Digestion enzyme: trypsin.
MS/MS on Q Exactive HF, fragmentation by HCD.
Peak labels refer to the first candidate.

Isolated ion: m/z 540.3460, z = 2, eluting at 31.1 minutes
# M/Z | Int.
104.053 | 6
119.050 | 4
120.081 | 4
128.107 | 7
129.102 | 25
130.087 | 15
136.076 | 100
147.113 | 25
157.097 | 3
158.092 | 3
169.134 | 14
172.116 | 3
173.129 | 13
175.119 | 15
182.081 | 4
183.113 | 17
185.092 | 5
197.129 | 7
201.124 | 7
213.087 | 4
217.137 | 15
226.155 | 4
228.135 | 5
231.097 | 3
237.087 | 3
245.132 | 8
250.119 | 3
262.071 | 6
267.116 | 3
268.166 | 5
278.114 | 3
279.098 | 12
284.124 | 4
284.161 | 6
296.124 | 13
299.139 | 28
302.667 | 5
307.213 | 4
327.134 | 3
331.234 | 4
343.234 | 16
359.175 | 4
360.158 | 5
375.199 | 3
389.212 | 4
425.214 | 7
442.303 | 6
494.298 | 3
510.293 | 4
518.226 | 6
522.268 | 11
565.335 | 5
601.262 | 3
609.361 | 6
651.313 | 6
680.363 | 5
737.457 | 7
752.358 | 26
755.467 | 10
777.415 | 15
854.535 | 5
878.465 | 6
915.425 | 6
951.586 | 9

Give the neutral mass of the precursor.
In daltons, 1078.677, from (m/z − 1.00728) × 2.

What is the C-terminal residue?
K, lysine.

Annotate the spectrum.
m/z 147.113: y1 +K
m/z 343.234: y3 +PV
m/z 442.303: y4 +V
m/z 755.467: y7 +AIE
m/z 854.535: y8 +V
m/z 951.586: y9 +P
m/z 226.155: b2 +KP
m/z 737.457: b7
m/z 129.102: y1-H2O
m/z 130.087: y1-NH3
m/z 307.213: b3-H2O

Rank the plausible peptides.
KPVAIEVPVK [0.99]

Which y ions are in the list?
y1, y3, y4, y7, y8 and y9.

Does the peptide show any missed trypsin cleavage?
It has none.

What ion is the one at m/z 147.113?
m/z 147.113: y1, the last residue (K), charge 1+.

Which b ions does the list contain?
b2 and b7.